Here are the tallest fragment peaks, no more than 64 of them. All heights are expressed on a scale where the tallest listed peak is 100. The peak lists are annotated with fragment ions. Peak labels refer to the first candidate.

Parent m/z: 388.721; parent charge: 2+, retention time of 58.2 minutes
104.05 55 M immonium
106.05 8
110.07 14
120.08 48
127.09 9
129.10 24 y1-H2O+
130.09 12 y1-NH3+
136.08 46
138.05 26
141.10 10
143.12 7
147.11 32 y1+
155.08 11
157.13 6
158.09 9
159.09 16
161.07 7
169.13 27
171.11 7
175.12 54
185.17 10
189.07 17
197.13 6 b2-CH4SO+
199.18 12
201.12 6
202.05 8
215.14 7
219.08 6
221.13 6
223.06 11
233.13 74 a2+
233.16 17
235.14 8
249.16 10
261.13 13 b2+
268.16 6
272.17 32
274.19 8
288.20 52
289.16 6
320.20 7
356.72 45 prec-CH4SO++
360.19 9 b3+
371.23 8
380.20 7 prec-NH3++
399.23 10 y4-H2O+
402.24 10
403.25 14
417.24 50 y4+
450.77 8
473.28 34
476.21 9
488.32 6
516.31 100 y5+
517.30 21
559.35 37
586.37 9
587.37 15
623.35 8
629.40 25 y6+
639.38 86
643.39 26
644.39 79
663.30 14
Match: M[Oxidation]LVGNVK
Assignment confidence: 0.65
Close rivals: M[Oxidation]LVAQAK, probability 0.30
Probable co-eluting peptide: MGLALNR, 2+, precursor 387.72. Ions: y1+ 175.12, b2+ 189.07, y2+ 289.16, y3+ 402.24, y4+ 473.28, y5+ 586.37, y6+ 643.39

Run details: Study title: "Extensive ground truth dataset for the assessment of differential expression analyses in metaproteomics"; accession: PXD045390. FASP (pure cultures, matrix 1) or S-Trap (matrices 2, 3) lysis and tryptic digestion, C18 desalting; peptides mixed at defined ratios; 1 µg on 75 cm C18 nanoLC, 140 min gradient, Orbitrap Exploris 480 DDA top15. Proteolytic enzyme: trypsin. Spectra from Orbitrap Exploris 480, fragmentation method HCD.